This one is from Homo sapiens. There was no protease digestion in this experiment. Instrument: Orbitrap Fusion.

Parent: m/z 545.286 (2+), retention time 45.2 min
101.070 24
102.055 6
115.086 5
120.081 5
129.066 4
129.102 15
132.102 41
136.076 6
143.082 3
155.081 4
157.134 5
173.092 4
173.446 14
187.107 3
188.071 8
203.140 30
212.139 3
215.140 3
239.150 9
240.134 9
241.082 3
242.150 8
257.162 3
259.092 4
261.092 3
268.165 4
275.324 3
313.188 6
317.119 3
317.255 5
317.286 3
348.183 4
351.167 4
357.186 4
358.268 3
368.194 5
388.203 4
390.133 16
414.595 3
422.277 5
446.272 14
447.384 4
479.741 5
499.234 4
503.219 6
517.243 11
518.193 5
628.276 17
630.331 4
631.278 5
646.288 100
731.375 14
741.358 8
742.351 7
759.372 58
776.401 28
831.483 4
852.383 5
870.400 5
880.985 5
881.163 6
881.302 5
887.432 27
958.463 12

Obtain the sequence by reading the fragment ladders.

From precursor m/z 545.286 and charge 2+, the neutral mass comes to 1088.557 Da.

Here is the b series, read from the N-terminus and starting from a proton (1.007):
b2 257.162: +256.155 = a gap, perhaps K + Q
b3 388.203: +131.041 = M
b4 517.243: +129.040 = E
b5 646.288: +129.045 = E
b6 759.372: +113.084 = L/I
b7 887.432: +128.060 = Q
b8 958.463: +71.031 = A
Delta (MH+ - H2O - last b): 113.09 = L/I

So far the sequence reads (256.155 Da)MEELQAL, with masses in place of the unread parts. Read L as L or I.

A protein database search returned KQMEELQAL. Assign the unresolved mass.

- KQ: calculated 256.154, observed 256.155
Whole peptide: calculated 1088.554 Da, measured 1088.557.

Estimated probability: 0.99
Peaks accounted for: 101.070 is Q immonium | 102.055 is E immonium | 132.102 is y1 | 203.140 is y2 | 239.150 is b2-H2O | 240.134 is b2-NH3 | 241.082 is int(EE-H2O) | 242.150 is int(LQ) | 257.162 is b2 | 259.092 is int(EE) | 261.092 is int(ME) | 313.188 is y3-H2O | 388.203 is b3 | 390.133 is int(MEE) | 479.741 is b8++ | 499.234 is b4-H2O | 503.219 is int(MEEL) | 517.243 is b4 | 518.193 is int(QMEE) | 628.276 is b5-H2O | 646.288 is b5 | 731.375 is a6 | 741.358 is b6-H2O | 742.351 is b6-NH3 | 759.372 is b6 | 870.400 is b7-NH3 | 887.432 is b7 | 958.463 is b8